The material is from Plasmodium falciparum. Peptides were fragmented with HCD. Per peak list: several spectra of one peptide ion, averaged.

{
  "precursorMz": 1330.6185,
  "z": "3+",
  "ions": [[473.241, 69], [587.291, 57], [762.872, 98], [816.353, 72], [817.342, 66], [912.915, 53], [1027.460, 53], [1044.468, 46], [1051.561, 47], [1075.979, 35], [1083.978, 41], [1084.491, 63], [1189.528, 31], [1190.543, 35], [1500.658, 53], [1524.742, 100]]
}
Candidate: [+144.1021]-YNLK[+144.1021]EDNIMDPDNSDNPNINDNLNINDNPNSR [60%]; alternatively something unlisted [40%]
Matched peaks:
473.241	y4
587.291	y5
816.353	y7
1051.561	b6
1524.742	b10
762.872	b10 2+
1083.978	b16 2+
1189.528	b18 2+
1084.491	b16 2+ 13C